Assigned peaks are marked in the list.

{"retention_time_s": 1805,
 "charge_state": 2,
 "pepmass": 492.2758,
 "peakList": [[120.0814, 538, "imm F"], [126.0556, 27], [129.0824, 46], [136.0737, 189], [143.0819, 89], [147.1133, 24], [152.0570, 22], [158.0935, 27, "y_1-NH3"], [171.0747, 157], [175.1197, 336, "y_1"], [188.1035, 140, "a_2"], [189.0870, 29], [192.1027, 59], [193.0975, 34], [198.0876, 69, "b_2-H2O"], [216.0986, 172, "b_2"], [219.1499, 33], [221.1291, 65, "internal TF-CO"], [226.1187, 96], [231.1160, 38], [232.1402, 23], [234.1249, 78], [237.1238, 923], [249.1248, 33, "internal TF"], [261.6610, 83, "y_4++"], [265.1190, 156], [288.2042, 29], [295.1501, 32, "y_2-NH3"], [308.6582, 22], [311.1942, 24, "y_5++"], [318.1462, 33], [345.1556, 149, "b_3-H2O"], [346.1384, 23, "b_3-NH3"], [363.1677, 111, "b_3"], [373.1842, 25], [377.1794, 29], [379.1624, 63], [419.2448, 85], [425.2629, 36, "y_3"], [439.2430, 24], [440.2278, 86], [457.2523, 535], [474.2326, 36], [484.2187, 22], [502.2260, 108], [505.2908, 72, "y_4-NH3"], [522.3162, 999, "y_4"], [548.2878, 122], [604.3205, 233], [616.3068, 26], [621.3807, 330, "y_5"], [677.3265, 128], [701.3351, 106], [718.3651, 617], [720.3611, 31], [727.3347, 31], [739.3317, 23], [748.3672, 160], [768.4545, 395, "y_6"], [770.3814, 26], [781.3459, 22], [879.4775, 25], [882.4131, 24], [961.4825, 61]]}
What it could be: {"NTFVPIHR": 0.99}
Modifications: none; Monoisotopic mass: 982.5348 Da; Cleavages seen: 5 of 7; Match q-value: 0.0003; Measured neutral mass: 982.537 Da
Further peaks fit a co-eluting peptide: TYNFPQGR, charge 2, m/z 491.74; its peaks: y_2 232.1402, b_2 265.1190, b_3 379.1624, y_4 457.2523, y_5 604.3205, y_6 718.3651

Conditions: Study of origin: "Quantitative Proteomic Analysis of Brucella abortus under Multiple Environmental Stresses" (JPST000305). The biological source of the sample is Brucella abortus. Proteolysis was carried out with trypsin. Spectra were acquired on Q Exactive.